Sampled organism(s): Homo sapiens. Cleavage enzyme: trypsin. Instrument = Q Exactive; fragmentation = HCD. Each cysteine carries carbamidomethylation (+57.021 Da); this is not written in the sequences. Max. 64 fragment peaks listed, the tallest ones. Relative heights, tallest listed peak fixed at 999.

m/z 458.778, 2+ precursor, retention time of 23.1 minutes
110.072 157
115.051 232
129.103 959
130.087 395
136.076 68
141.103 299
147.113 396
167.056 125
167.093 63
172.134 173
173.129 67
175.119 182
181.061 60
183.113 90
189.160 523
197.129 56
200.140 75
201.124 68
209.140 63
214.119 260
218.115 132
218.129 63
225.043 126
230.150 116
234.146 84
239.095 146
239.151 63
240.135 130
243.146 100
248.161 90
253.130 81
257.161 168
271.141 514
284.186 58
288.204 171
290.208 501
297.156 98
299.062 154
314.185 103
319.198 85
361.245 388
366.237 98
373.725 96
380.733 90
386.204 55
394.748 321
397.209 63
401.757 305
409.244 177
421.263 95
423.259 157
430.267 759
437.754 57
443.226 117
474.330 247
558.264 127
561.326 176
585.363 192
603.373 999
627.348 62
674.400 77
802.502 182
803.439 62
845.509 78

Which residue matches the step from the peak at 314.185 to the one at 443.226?
The residue matching the gap of 129.041 is glutamate (E), residue mass 129.043.

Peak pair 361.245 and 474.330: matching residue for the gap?
gap=113.085; residue=leucine or isoleucine (L/I); residue mass=113.084

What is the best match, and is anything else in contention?
K(gg)AELTLK
Conf.: almost certain

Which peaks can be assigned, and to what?
m/z 129.10: y1-H2O
m/z 130.09: y1-NH3
m/z 147.11: y1
m/z 297.16: b2-NH3
m/z 314.19: b2
m/z 361.25: y3
m/z 443.23: b3
m/z 474.33: y4
m/z 585.36: y5-H2O
m/z 603.37: y5

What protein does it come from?
Neurobeachin-like protein 1 (NBEAL1, Q6ZS30), residues 264 to 270.

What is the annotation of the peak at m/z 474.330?
That's y4 at m/z 474.330, in other words the last 4 residues (LTLK), charge 1+.